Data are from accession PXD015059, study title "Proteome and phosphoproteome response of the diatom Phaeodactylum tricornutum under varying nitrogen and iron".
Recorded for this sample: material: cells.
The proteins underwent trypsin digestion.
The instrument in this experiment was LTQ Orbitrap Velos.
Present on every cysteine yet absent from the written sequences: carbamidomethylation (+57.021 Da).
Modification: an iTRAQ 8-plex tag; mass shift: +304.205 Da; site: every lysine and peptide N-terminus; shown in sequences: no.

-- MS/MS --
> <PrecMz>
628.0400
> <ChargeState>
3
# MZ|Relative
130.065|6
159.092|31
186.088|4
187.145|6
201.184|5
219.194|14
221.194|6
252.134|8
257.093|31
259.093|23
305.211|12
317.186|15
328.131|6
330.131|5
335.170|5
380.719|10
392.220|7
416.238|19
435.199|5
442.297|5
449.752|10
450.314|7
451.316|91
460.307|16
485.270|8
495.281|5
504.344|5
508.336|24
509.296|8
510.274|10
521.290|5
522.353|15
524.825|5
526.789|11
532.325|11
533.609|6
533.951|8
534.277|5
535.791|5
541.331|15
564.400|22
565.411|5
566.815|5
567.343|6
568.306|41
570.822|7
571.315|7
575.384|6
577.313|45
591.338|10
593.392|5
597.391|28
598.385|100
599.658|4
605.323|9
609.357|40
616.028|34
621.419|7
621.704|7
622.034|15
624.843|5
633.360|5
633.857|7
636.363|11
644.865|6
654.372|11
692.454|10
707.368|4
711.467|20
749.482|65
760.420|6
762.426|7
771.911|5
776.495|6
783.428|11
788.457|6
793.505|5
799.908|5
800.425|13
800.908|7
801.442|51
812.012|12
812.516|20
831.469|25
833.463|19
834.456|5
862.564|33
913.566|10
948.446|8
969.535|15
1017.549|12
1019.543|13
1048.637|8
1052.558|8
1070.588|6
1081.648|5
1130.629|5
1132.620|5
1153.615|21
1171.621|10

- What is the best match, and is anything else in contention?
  {"YVSFPATTLFK": "99%"}

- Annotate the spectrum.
  305.211 (whole tag) | 451.316 (y1) | 532.325 (y7-18(2+)) | 541.331 (y7(2+)) | 567.343 (b2) | 598.385 (y2) | 622.034 (prec-18(3+)) | 636.363 (b3-18) | 654.372 (b3) | 711.467 (y3) | 783.428 (b4-18) | 801.442 (b4) | 812.516 (y4) | 913.566 (y5) | 969.535 (b6) | 1052.558 (b7-18) | 1070.588 (b7) | 1081.648 (y7) | 1153.615 (b8-18) | 1171.621 (b8)

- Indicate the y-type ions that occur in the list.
  y1, y2, y3, y4, y5 and y7.

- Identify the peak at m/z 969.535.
  m/z 969.535: b6, the first 6 residues (YVSFPA), charge 1+.

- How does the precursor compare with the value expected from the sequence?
  Expected m/z 628.0360; deviation +6.4 ppm.